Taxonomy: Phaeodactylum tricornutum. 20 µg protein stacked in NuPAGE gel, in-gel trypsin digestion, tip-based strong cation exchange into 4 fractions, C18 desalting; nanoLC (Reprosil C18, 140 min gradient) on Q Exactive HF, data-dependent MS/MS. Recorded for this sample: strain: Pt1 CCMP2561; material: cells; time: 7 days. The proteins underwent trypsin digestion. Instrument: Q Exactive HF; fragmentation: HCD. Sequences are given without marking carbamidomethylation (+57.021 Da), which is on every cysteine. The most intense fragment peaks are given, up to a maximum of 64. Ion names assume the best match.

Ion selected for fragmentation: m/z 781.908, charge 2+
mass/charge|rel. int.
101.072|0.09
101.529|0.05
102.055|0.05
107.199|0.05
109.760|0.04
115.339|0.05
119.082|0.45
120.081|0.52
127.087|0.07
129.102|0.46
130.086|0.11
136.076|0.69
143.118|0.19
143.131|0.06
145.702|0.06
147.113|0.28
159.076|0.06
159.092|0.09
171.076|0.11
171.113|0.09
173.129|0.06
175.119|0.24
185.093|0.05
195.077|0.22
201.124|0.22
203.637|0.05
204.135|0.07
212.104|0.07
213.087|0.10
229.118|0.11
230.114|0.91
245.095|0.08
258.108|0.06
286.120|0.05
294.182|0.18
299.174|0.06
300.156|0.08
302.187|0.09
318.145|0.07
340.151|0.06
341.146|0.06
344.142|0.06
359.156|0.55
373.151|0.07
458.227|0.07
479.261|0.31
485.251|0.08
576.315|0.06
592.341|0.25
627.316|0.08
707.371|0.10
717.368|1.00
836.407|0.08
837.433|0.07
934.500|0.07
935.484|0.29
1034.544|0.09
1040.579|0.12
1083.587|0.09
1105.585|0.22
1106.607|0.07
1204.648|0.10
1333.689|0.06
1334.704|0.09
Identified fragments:
* 147.113 = y1 +K
* 294.182 = y2 +F
* 479.261 = y4 +GQ
* 592.341 = y5 +L
* 707.371 = y6 +D
* 836.407 = y7 +E
* 935.484 = y8 +V
* 1034.544 = y9 +V
* 1105.585 = y10 +A
* 1204.648 = y11 +V
* 1333.689 = y12 +E
* 230.114 = b2 +TQ
* 359.156 = b3 +E
* 458.227 = b4 +V
* 129.102 = y1-H2O
* 130.086 = y1-NH3
* 212.104 = b2-H2O
* 213.087 = b2-NH3
* 341.146 = b3-H2O
* 143.118 = VA-CO internal
* 171.113 = VA internal
* 201.124 = EV-CO internal
* 229.118 = EV internal
* 258.108 = QE internal
* 300.156 = EVA internal
* 344.142 = VED internal
* 101.072 = imm(Q)
* 102.055 = imm(E)
* 120.081 = imm(F)
* 1334.704 = y12 isotope
Ranked matches:
* TQEVAVVEDLGQFK	very high
Modifications: none
Monoisotopic mass: 1561.7988 Da
Bond coverage: 11 of 13
Protein match: Band 7 domain-containing protein (PTTT1_LOCUS55582, A0A8J9XDT1)
Measured neutral mass: 1561.801 Da
Order not fixed by the main ion series: T1-Q2, G11-Q12